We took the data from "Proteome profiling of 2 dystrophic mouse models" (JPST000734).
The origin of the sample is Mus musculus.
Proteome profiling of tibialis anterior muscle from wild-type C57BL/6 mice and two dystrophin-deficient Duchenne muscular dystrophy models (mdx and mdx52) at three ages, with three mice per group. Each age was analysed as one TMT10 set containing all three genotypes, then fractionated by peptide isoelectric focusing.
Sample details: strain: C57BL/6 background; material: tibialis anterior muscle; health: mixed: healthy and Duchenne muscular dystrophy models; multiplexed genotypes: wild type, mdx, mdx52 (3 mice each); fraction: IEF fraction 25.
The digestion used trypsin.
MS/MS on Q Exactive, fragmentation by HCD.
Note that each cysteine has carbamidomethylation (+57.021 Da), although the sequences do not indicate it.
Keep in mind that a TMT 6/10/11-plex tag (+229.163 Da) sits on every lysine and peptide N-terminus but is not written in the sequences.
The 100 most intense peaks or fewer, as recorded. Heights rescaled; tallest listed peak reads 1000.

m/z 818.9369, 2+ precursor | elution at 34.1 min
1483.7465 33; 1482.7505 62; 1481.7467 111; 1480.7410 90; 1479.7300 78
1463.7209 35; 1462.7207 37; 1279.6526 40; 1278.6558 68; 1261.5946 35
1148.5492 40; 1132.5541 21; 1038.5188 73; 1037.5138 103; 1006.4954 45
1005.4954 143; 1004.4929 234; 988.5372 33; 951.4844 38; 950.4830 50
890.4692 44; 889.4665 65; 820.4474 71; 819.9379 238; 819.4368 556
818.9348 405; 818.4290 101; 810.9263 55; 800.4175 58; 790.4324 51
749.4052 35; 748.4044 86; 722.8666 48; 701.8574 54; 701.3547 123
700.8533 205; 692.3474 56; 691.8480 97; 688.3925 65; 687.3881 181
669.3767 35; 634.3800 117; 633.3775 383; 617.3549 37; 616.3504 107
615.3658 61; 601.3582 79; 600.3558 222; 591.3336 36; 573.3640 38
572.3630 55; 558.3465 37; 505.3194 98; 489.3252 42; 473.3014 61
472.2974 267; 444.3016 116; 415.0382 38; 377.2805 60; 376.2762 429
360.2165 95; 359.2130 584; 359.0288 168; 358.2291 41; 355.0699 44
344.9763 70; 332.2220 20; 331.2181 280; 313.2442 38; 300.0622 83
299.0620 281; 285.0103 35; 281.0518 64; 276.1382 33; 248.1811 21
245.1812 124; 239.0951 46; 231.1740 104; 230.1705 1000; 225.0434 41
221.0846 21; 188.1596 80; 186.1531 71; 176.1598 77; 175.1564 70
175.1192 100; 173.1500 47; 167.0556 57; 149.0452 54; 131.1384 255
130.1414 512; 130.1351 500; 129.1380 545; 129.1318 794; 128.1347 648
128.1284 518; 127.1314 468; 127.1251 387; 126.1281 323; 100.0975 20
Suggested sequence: ELQSMADQEK (99%)
Modified residues: only the fixed ones
Formula: C63[13C]8H119N15[15N]2O24S
Calculated monoisotopic mass: 1635.8544 Da
Matched intensity: 79%
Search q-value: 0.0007
Peak assignments: 230.1705 intact tag; 129.1318 reporter; 128.1347 reporter; 359.2130 b1; 819.4368 parent²⁺+i; 129.1380 reporter; 128.1284 reporter; 130.1414 reporter; 130.1351 reporter; 127.1314 reporter; 376.2762 y1; 818.9348 parent²⁺; 127.1251 reporter; 633.3775 y3; 126.1281 reporter; 331.2181 a1; 472.2974 b2; 131.1384 reporter; 819.9379 parent²⁺+2i; 1004.4929 b7; 600.3558 b3; 687.3881 b4; 1005.4954 b7+i; 634.3800 y3+i; 444.3016 a2; 616.3504 y3-NH3; 231.1740 intact tag+i; 1037.5138 y7; 505.3194 y2; 360.2165 b1+i; 748.4044 y4; 601.3582 b3+i; 1038.5188 y7+i; 1278.6558 y9; 889.4665 b6; 688.3925 b4+i; 615.3658 y3-H2O; 473.3014 b2+i; 377.2805 y1+i; 800.4175 b5-H2O; 572.3630 a3; 950.4830 y6; 1006.4954 b7+2i; 890.4692 b6+i; 1279.6526 y9+i; 1148.5492 y8-NH3; 951.4844 y6+i; 573.3640 a3+i; 617.3549 y3-NH3+i; 749.4052 y4+i; 669.3767 b4-H2O; 1261.5946 b9; 1132.5541 b8; 332.2220 a1+i